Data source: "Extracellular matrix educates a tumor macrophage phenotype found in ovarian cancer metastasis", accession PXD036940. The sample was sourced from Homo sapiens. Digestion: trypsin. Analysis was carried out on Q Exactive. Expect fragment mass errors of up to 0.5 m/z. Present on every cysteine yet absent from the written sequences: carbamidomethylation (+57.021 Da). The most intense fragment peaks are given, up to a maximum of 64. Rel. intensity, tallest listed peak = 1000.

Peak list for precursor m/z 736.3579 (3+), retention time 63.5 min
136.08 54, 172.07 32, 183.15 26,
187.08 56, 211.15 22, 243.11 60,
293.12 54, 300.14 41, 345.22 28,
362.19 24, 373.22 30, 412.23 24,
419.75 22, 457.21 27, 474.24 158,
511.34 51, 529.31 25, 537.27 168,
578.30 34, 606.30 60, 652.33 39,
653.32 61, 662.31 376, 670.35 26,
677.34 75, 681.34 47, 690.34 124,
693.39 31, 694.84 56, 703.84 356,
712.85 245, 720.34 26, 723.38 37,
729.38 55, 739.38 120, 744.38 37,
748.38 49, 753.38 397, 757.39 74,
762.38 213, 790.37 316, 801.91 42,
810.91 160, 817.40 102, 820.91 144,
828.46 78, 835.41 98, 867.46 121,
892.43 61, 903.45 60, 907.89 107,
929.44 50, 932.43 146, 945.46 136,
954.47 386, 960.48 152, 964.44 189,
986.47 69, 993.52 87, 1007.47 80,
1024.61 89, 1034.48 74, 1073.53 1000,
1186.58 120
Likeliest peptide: unassigned
Observed mass: 2206.052 Da